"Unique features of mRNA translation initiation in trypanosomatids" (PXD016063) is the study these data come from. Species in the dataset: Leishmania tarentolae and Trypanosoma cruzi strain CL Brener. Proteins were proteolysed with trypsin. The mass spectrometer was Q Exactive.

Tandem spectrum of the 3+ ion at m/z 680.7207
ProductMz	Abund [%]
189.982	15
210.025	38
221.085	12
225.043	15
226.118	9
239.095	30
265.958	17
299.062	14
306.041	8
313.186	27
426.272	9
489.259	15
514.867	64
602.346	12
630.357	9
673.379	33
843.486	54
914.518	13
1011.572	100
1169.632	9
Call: IAQLFGLQSAPAGLALWQR - 0.99
Modified residues: none; Theoretical neutral mass: 2039.1316 Da; Mass error: +4.2 ppm; Cleavages seen: 10 of 18; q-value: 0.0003; Stretches of unproven order: I1-Q3, F5-G6, L7-Q8, S9-A10, G13-L14, W17-R19
Explained peaks: {"int. PAG": 226.118, "b3": 313.186, "b4": 426.272, "y3": 489.259, "y4": 602.346, "b6": 630.357, "y5": 673.379, "y7": 843.486, "y8": 914.518, "y9": 1011.572, "y11": 1169.632}